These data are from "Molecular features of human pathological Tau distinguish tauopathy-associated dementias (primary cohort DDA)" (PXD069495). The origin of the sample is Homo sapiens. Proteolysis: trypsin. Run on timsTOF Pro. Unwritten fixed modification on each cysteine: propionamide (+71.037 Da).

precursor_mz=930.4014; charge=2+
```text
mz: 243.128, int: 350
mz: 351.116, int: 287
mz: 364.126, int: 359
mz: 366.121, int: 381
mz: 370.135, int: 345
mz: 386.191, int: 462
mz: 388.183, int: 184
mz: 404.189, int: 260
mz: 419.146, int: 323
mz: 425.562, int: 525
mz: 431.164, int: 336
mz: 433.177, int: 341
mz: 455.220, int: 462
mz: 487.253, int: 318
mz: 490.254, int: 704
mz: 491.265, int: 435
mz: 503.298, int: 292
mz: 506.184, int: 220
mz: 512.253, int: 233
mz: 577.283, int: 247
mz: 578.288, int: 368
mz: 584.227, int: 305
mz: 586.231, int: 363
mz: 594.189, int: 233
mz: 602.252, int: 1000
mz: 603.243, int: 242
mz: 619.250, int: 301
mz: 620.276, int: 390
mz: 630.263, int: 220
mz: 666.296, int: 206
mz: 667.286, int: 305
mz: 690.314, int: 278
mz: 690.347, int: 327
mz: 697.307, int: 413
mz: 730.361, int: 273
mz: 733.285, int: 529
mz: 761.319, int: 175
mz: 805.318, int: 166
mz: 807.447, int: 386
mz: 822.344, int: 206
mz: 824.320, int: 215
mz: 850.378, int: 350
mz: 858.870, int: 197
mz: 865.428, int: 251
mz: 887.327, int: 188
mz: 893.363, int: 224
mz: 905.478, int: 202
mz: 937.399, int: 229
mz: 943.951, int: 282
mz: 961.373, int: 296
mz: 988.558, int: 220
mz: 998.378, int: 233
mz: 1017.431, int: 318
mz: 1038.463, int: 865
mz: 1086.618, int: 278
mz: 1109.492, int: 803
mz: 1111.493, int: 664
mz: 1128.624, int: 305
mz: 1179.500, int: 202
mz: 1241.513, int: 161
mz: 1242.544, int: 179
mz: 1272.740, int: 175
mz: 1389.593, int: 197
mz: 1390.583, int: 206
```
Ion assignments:
490.254	y4
577.283	y5 +S
1038.463	y8 +CCL
1109.492	y9 +A
858.870	y14^2
386.191	b3 +(+42.01)-TLE
822.344	b7
455.220	b4-H2O
602.252	b5-H2O
733.285	b6-H2O
Proposed sequence: (+42.01)-TLESM(+15.99)MACCLSDEVK
Estimated confidence: 0.80
Other possibilities: (+42.01)-TLESMM(+15.99)ACCLSDEVK (0.05)
The fragments leave the site open.
From protein: Guanine nucleotide-binding protein subunit alpha-11 (GNA11, P29992); Residues: 2-16; Protein's organism: Homo sapiens; Neutral mass: 1858.788 Da